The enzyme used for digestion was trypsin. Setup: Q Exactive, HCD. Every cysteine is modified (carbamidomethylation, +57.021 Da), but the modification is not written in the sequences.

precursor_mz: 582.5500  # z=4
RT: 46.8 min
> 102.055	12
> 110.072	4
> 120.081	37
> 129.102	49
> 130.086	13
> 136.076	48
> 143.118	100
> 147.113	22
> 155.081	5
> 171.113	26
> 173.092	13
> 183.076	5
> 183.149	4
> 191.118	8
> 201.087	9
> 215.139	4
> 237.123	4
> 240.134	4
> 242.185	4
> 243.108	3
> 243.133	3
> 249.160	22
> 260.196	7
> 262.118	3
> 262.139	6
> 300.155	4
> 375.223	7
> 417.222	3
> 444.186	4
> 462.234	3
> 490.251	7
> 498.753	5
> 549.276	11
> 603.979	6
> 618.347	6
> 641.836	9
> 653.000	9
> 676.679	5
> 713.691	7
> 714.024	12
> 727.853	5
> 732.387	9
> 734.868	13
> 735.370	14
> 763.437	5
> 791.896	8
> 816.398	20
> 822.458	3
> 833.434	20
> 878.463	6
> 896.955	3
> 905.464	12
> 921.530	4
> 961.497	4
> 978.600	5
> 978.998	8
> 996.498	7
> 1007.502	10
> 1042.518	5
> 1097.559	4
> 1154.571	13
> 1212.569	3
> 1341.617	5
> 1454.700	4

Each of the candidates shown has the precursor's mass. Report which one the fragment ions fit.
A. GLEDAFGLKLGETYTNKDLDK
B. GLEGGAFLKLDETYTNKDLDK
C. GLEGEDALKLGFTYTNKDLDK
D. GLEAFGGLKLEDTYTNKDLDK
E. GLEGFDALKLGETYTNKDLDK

Result: D, GLEAFGGLKLEDTYTNKDLDK.

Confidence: confident, 99%
Fragment ions: 102.06 -> imm(E), 120.08 -> imm(F), 129.10 -> y1-H2O, 130.09 -> y1-NH3, 136.08 -> imm(Y), 143.12 -> a2, 147.11 -> y1, 171.11 -> b2, 173.09 -> internal EA-CO, 183.08 -> internal EA-H2O, 201.09 -> internal EA, 215.14 -> internal LE-CO, 242.19 -> internal LK, 243.13 -> internal LE, 262.12 -> internal FGG, 262.14 -> y2, 300.16 -> b3, 375.22 -> y3, 417.22 -> y7^2, 490.25 -> y4, 498.75 -> y8^2, 549.28 -> y9^2, 603.98 -> y16^3, 618.35 -> y5, 653.00 -> y17^3, 676.68 -> y18^3, 727.85 -> y12^2, 732.39 -> y6, 791.90 -> y13^2, 833.43 -> y7, 896.96 -> y16-NH3^2, 905.46 -> y16^2, 979.00 -> y17^2, 996.50 -> y8, 1212.57 -> y10, 1341.62 -> y11, 1454.70 -> y12